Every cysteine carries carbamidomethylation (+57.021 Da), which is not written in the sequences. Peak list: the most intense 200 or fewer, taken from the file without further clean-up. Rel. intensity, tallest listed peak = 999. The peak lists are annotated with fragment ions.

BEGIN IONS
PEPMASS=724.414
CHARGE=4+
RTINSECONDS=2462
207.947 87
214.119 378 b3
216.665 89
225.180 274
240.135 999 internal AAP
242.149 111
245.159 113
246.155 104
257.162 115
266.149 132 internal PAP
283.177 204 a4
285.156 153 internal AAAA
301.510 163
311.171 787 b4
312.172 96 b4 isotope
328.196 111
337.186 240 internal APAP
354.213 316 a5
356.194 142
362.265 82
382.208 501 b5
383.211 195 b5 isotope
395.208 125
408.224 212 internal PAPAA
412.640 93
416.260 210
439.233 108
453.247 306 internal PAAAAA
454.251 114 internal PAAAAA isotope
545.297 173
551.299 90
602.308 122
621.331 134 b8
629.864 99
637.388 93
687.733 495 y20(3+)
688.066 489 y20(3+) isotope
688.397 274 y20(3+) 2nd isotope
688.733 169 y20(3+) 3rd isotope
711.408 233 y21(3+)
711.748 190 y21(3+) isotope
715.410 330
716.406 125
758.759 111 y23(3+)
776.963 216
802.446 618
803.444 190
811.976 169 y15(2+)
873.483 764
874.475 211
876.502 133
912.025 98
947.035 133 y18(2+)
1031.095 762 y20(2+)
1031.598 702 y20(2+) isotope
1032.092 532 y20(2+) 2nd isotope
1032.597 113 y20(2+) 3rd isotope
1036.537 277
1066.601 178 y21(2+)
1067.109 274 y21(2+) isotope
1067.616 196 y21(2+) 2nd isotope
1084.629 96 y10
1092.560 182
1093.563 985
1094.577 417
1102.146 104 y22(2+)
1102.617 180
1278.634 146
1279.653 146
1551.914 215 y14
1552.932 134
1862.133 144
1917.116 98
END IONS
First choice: AAAPAPAAAAAPAAAQAPKLEVSPLRGQTVK
Estimated probability: 90%
Not ruled out: none
Molecular formula: C128H216N38O38; Theoretical neutral mass: 2893.6138 Da; Species: Streptomyces peucetius; Observed mass: 2893.627 Da
Looks chimeric with: AVGQGYASGLEGIAR/2 at m/z 724.88, with 246.16: y2 | 356.19: b4 | 416.26: y4 | 715.41: y7 | 1036.54: y10 | 1093.56: y11 | 1278.63: y13

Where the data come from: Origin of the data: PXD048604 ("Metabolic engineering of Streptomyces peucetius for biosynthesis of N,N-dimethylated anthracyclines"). The sample under study is from Streptomyces peucetius subsp. caesius. Enzyme: trypsin. Spectra were acquired by HCD fragmentation; the instrument was Q Exactive HF.